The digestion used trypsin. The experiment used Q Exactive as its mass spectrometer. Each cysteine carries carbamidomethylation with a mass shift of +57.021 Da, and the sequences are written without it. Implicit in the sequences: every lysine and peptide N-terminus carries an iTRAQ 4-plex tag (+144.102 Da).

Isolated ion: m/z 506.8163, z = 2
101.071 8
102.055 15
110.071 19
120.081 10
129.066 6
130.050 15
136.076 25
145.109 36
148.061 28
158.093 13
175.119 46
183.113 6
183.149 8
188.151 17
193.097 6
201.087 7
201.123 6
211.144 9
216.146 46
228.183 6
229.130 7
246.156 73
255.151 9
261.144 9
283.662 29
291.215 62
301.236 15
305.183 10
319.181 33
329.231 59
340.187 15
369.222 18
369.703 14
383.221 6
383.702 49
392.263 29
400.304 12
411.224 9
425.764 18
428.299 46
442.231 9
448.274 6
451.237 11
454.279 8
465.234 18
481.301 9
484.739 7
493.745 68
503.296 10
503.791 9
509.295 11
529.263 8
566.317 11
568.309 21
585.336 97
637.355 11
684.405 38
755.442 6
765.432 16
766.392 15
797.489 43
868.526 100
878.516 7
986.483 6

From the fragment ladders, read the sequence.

For the precursor at m/z 506.8163 in charge state 2+, the neutral mass is 1011.618 Da.

y series read C-terminus first; origin at water plus a proton (19.018):
y1 175.119: +156.101 = R
y2 246.156: +71.037 = A
y(n) 585.336: +339.180 = an open gap
y(n) 684.405: +99.069 = V
y(n) 797.489: +113.084 = L/I
Gap between the last y ion and the whole peptide (MH+): 215.14 = A with the terminal +144.10

Reading from the N-terminal end, the b series starts at a proton (1.007):
b1 216.146: +215.139 = A with the terminal +144.10
b2 329.231: +113.085 = L/I
b3 428.299: +99.068 = V

Partial sequence: ALV[339.180 Da]AR. Each L may be isoleucine.

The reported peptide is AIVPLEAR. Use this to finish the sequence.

- PLE: calculated 339.179, observed 339.180
The peptide's calculated mass is 1011.620 Da.

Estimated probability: 0.99
Annotation:
102.055,imm. E
145.109,tag ion
158.093,y1-17
175.119,y1
188.151,a1
216.146,b1
229.130,y2-17
246.156,y2
301.236,a2
329.231,b2
340.187,int PLE
400.304,a3
411.224,int PLEA
428.299,b3
568.309,y5-17
585.336,y5
684.405,y6
797.489,y7